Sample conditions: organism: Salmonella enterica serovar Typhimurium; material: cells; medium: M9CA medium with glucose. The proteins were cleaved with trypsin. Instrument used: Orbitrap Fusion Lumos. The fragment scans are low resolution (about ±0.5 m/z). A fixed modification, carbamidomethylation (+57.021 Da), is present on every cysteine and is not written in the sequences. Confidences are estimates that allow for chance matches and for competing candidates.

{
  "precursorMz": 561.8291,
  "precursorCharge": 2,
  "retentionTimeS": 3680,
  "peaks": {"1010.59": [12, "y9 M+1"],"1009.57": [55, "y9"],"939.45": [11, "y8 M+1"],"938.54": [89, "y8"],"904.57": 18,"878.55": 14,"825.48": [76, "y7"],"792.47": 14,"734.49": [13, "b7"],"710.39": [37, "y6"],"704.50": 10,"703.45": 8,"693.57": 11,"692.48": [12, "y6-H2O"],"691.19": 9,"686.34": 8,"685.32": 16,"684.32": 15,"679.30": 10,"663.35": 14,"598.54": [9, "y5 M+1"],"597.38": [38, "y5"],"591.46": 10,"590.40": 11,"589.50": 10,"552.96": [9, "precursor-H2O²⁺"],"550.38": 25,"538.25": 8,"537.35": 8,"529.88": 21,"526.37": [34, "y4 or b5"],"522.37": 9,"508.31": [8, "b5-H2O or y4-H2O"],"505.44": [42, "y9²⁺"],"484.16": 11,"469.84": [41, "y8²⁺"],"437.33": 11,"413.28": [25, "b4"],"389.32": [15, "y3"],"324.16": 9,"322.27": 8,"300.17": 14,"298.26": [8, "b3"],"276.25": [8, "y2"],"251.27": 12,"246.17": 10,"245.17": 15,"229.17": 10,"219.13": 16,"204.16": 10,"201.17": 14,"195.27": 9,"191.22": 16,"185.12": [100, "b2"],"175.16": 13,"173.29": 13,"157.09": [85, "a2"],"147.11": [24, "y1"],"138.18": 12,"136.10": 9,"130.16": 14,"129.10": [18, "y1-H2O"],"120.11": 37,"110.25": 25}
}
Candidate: IALDLAHLEK [secure, 99%]
Mods: none | Molecular formula: C51H87N13O15 | Share of listed intensity explained: 59% | Residues the ladder does not order: A6-H7